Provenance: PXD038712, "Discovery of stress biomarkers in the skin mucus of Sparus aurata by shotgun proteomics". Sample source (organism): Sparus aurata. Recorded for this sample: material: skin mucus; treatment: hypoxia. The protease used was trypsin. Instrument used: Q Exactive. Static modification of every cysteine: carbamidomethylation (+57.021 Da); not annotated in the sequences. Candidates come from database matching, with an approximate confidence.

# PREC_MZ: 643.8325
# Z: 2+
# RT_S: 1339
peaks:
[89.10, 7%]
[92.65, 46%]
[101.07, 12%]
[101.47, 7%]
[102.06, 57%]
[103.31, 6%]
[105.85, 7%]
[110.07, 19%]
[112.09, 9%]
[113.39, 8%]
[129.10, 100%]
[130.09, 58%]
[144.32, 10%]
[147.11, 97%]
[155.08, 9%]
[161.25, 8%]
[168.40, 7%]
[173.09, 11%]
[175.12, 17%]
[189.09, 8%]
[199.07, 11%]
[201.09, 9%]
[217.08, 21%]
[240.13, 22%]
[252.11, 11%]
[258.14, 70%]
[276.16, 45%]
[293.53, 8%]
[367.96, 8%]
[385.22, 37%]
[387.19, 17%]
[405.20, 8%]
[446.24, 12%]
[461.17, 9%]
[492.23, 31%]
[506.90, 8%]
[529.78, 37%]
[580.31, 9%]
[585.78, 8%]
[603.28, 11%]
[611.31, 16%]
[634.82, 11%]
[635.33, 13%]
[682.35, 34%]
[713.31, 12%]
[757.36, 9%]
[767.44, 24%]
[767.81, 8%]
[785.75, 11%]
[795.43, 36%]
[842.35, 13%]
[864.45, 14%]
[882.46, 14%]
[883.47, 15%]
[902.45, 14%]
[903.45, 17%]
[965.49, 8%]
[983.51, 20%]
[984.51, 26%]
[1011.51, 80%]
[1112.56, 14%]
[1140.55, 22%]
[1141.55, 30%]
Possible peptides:
#1 IDRPEAISEEK - 0.99
Modified residues: none | Chemical formula: C54H91N15O21 | Calculated mass: 1285.6514 Da | Error: -0.7 ppm | Share of listed intensity explained: 72% | Backbone bonds with an ion: 8 of 10 | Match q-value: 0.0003 | Protein's organism: Sparus aurata | Neutral mass: 1285.650 Da | Order taken from the database: I1-D2, P4-E5
Fragment matches: 147.11 = y1, 276.16 = y2, 405.20 = y3, 492.23 = y4, 902.45 = y8, 529.78 = y9(2+), 385.22 = b3, 611.31 = b5, 682.35 = b6, 795.43 = b7, 882.46 = b8, 1011.51 = b9, 1140.55 = b10, 129.10 = y1-H2O, 130.09 = y1-NH3, 258.14 = y2-H2O, 387.19 = y3-H2O, 864.45 = b8-H2O, 767.44 = a7, 983.51 = a9, 1112.56 = a10, 634.82 = precursor-H2O(2+), 173.09 = int(EA-CO), 189.09 = int(SE-CO), 199.07 = int(SE-H2O), 201.09 = int(EA), 217.08 = int(SE), 102.06 = E immonium, 112.09 = R-NH3 immonium, 635.33 = precursor-H2O(2+) M+1, 883.47 = b8 M+1, 1141.55 = b10 M+1